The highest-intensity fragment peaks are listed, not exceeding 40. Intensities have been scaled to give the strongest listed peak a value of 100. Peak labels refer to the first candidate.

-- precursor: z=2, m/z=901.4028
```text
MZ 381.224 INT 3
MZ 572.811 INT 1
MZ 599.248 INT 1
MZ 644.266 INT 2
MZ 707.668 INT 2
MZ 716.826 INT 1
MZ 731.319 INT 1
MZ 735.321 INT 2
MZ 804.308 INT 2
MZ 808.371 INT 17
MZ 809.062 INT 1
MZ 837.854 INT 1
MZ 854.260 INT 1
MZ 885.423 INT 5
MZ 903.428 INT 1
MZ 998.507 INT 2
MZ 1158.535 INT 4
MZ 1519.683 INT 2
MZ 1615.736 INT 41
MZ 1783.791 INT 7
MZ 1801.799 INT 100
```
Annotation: 381.224 = y3 +PHK, 885.423 = y7, 998.507 = y8 +I, 1158.535 = y9 +C[+57.0215], 1615.736 = y13, 808.371 = y13(2+), 644.266 = b6, 1801.799 = parent, 731.319 = internal PSC[+57.0215]LC[+57.0215]I
ID: GEPSC[+57.0215]LC[+57.0215]IESC[+57.0215]KPHK
Match probability: 0.90
Modifications: carbamidomethylation on C5, carbamidomethylation on C7 and carbamidomethylation on C11
Theoretical neutral mass: 1800.7957 Da
Intensity explained: 88%
Bond coverage: 5 of 14

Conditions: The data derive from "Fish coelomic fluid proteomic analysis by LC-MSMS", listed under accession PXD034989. Digested with trypsin. The experiment used timsTOF Pro as its mass spectrometer.